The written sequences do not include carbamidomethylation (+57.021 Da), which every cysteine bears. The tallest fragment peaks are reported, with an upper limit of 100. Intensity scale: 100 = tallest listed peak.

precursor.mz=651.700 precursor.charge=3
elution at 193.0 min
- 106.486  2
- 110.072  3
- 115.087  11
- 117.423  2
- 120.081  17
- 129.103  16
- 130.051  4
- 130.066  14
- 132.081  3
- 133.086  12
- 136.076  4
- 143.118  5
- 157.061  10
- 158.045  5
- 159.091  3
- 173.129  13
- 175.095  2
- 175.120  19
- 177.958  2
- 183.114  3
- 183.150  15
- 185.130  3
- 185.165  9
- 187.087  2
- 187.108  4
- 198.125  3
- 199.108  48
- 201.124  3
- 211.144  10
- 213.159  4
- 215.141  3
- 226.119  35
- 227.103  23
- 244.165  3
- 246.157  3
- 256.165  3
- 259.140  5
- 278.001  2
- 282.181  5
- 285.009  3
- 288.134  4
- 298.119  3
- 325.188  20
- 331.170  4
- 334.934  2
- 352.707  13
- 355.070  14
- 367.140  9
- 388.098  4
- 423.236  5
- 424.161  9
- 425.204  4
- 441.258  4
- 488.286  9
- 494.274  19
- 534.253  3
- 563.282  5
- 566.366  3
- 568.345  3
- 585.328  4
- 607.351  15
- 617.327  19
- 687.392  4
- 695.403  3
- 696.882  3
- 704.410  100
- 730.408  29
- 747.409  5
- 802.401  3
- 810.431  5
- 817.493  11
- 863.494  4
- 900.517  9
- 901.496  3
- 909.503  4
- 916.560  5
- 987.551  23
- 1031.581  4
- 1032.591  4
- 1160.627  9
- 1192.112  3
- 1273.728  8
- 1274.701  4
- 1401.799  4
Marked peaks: 120.081 = immonium F, 175.120 = y1, 183.150 = int LP-CO, 185.130 = int LA, 185.165 = int VL-CO, 198.125 = int PQ-CO, 199.108 = a2, 211.144 = int LP, 213.159 = int VL, 226.119 = int PQ, 227.103 = b2, 259.140 = y2-NH3, 282.181 = int PLA, 325.188 = int PQV, 352.707 = y6^2, 423.236 = y3, 494.274 = y4, 534.253 = b5-NH3, 566.366 = int PQVKL, 607.351 = y5, 687.392 = y6-NH3, 695.403 = int PQVKLE, 704.410 = y6, 817.493 = y7, 863.494 = y15^2, 916.560 = y8, 1031.581 = y9, 1032.591 = y9 M+1, 1160.627 = y10, 1273.728 = y11, 1401.799 = y12
Proposed peptides:
1. PEPQVKLEDVLPLAFTR as its M+1 isotope 0.90
Modified residues: none
Calculated monoisotopic mass: 1951.0779 Da
Intensity explained: 57%
Backbone bonds with an ion: 12 of 16
Residues whose order the peaks leave open: P1-E2, P3-V5, F15-T16

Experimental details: The sample was taken from Homo sapiens. Peptides were fragmented with HCD.